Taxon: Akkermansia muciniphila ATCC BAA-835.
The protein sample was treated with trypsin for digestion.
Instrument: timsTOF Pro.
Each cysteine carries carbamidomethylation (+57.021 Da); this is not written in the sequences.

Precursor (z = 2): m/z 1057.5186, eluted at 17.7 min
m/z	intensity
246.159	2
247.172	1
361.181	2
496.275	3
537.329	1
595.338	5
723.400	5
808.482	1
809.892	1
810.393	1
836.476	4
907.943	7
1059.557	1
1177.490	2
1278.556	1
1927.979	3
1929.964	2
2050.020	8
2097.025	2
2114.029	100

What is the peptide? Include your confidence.
ADIPVVQITTGTM(ox)CHLDAR - 99%

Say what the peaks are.
- y2, 246.159
- y3, 361.181
- y10, 1177.490
- y11, 1278.556
- y14^2+, 809.892
- y16^2+, 907.943
- y17, 1927.979
- b5, 496.275
- b6, 595.338
- b7, 723.400
- b8, 836.476
- precursor, 2114.029
- y14^2+ M+1, 810.393

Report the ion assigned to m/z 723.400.
The ion b7 gives the peak at m/z 723.400; it corresponds to the first 7 residues (ADIPVVQ), charge 1+.

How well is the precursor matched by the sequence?
Error in ppm: -3.3 (calculated m/z 1057.5221).